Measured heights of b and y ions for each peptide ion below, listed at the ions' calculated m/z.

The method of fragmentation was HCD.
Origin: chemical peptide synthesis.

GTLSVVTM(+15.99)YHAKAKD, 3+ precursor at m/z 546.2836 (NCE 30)
mz:159.076 rel:19 ann:b2
mz:262.140 rel:11 ann:y2
mz:272.160 rel:3 ann:b3
mz:333.177 rel:10 ann:y3
mz:359.193 rel:8 ann:b4
mz:461.272 rel:5 ann:y4
mz:490.237 rel:8 ann:y8++
mz:532.309 rel:9 ann:y5
mz:540.761 rel:40 ann:y9++
mz:590.295 rel:82 ann:y10++
mz:639.829 rel:49 ann:y11++
mz:669.368 rel:10 ann:y6
mz:683.345 rel:100 ann:y12++
mz:739.887 rel:27 ann:y13++
mz:832.431 rel:10 ann:y7
mz:979.467 rel:5 ann:y8
mz:1080.514 rel:9 ann:y9
mz:1179.583 rel:3 ann:y10

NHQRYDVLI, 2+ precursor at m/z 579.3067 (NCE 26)
mz:132.102 rel:7 ann:y1
mz:245.186 rel:22 ann:y2
mz:252.109 rel:17 ann:b2
mz:268.638 rel:1 ann:b4++
mz:380.168 rel:2 ann:b3
mz:407.683 rel:44 ann:b6++
mz:457.217 rel:100 ann:b7++
mz:513.759 rel:82 ann:b8++
mz:522.285 rel:15 ann:y8++
mz:778.446 rel:6 ann:y6
mz:814.359 rel:13 ann:b6
mz:906.504 rel:24 ann:y7
mz:913.427 rel:43 ann:b7
mz:1026.512 rel:15 ann:b8

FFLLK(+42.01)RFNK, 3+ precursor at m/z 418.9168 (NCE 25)
mz:147.113 rel:2 ann:y1
mz:261.156 rel:4 ann:y2
mz:295.144 rel:9 ann:b2
mz:367.719 rel:3 ann:y5++
mz:408.228 rel:1 ann:b3
mz:424.261 rel:19 ann:y6++
mz:480.803 rel:100 ann:y7++
mz:554.337 rel:63 ann:y8++
mz:564.325 rel:2 ann:y4
mz:734.431 rel:6 ann:y5
mz:847.519 rel:6 ann:b6

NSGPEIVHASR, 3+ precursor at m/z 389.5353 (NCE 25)
mz:175.119 rel:4 ann:y1
mz:202.082 rel:24 ann:b2
mz:235.627 rel:20 ann:y4++
mz:259.104 rel:2 ann:b3
mz:262.151 rel:6 ann:y2
mz:285.161 rel:11 ann:y5++
mz:333.188 rel:28 ann:y3
mz:341.703 rel:17 ann:y6++
mz:406.225 rel:17 ann:y7++
mz:453.227 rel:1 ann:b9++
mz:454.751 rel:100 ann:y8++
mz:470.247 rel:54 ann:y4
mz:483.262 rel:65 ann:y9++
mz:526.778 rel:28 ann:y10++
mz:569.315 rel:44 ann:y5
mz:682.399 rel:21 ann:y6
mz:811.442 rel:10 ann:y7

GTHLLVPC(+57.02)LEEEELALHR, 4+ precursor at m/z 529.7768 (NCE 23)
mz:175.119 rel:2 ann:y1
mz:296.135 rel:1 ann:b3
mz:305.195 rel:2 ann:y5++
mz:311.190 rel:7 ann:b6++
mz:312.178 rel:3 ann:y2
mz:359.716 rel:5 ann:b7++
mz:409.219 rel:5 ann:b4
mz:413.551 rel:2 ann:y10+++
mz:425.262 rel:4 ann:y3
mz:434.238 rel:2 ann:y7++
mz:439.731 rel:6 ann:b8++
mz:496.299 rel:7 ann:y4
mz:498.759 rel:6 ann:y8++
mz:499.245 rel:100 ann:y12+++
mz:522.303 rel:23 ann:b5
mz:532.268 rel:2 ann:y13+++
mz:563.280 rel:15 ann:y9++
mz:609.383 rel:3 ann:y5
mz:619.822 rel:24 ann:y10++
mz:621.372 rel:36 ann:b6
mz:699.838 rel:11 ann:y11++
mz:738.426 rel:2 ann:y6
mz:748.364 rel:64 ann:y12++
mz:867.468 rel:2 ann:y7
mz:878.455 rel:3 ann:b8

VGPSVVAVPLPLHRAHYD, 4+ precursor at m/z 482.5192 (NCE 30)
mz:134.045 rel:3 ann:y1
mz:157.097 rel:2 ann:b2
mz:297.108 rel:6 ann:y2
mz:341.182 rel:3 ann:b4
mz:399.686 rel:6 ann:y6++
mz:406.884 rel:11 ann:y10+++
mz:434.167 rel:1 ann:y3
mz:440.250 rel:11 ann:b5
mz:456.228 rel:2 ann:y7++
mz:504.754 rel:100 ann:y8++
mz:539.319 rel:9 ann:b6
mz:561.296 rel:11 ann:y9++
mz:609.823 rel:67 ann:y10++
mz:659.357 rel:5 ann:y11++
mz:661.305 rel:4 ann:y5
mz:694.875 rel:3 ann:y12++
mz:744.410 rel:1 ann:y13++
mz:798.364 rel:8 ann:y6
mz:911.448 rel:3 ann:y7
mz:1008.501 rel:23 ann:y8
mz:1121.585 rel:1 ann:y9
mz:1218.638 rel:2 ann:y10

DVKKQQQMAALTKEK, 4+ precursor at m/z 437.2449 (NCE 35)
mz:147.113 rel:23 ann:y1
mz:202.629 rel:3 ann:y3++
mz:215.103 rel:21 ann:b2
mz:253.153 rel:13 ann:y4++
mz:276.155 rel:39 ann:y2
mz:309.695 rel:10 ann:y5++
mz:345.213 rel:7 ann:y6++
mz:364.208 rel:4 ann:b6++
mz:380.732 rel:6 ann:y7++
mz:404.250 rel:35 ann:y3
mz:428.238 rel:18 ann:b7++
mz:446.252 rel:4 ann:y8++
mz:468.594 rel:3 ann:y12+++
mz:471.293 rel:1 ann:b4
mz:493.758 rel:10 ann:b8++
mz:505.298 rel:100 ann:y4
mz:511.292 rel:17 ann:y13+++
mz:529.277 rel:11 ann:b9++
mz:544.315 rel:3 ann:y14+++
mz:564.795 rel:11 ann:b10++
mz:599.351 rel:3 ann:b5
mz:618.382 rel:28 ann:y5
mz:621.337 rel:3 ann:b11++
mz:689.419 rel:30 ann:y6
mz:702.387 rel:3 ann:y12++
mz:727.410 rel:3 ann:b6
mz:760.456 rel:17 ann:y7
mz:855.468 rel:3 ann:b7
mz:891.497 rel:4 ann:y8